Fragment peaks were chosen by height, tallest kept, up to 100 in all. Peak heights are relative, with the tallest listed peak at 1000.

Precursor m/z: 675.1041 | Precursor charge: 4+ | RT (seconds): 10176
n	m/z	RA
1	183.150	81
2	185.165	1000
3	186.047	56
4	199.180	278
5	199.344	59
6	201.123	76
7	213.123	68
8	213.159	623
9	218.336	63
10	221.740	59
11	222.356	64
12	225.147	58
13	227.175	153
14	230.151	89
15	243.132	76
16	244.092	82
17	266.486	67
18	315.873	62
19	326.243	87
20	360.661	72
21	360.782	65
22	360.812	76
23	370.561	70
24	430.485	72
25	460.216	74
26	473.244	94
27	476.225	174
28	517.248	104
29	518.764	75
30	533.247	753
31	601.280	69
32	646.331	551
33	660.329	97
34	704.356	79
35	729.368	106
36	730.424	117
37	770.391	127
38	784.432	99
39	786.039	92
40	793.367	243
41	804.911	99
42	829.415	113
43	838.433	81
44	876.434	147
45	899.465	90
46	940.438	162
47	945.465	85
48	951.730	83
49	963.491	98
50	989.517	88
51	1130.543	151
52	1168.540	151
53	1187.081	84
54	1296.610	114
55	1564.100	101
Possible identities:
#1 VIILDDKEVFTKQDLFM(+15.99)LGWDR [strong, 90%]
Molecular formula: C124H193N29O36S | Theoretical neutral mass: 2696.3884 Da | Share of listed intensity explained: 60% | Bonds covered: 9 of 21 | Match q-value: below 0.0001 | From protein: Sulfide dehydrogenase, flavoprotein subunit (fccB-1, Q8KDN1) | Residues: 221-242 | Residues the ladder does not order: V1-I2, L4-K12, D14-L15, W20-R22
Peak annotations:
  185.165 a2+
  199.180 internal II-CO
  213.159 b2+
  227.175 internal II
  230.151 internal TK
  244.092 internal QD
  326.243 b3+
  476.225 y3+
  533.247 y4+
  646.331 y5+
  729.368 y6-CH4SO+
  793.367 y6+
  876.434 y7-CH4SO+
  940.438 y7+
  989.517 y8-CH4SO+
  1168.540 y9+
  1296.610 y10+

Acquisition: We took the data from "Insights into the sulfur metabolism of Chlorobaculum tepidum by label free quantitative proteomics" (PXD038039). The sample material stems from Chlorobaculum tepidum TLS. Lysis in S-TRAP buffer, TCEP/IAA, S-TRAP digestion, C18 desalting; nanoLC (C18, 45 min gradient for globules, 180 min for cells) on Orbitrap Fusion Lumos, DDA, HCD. The proteins had been digested by trypsin. Fragmentation was carried out by HCD.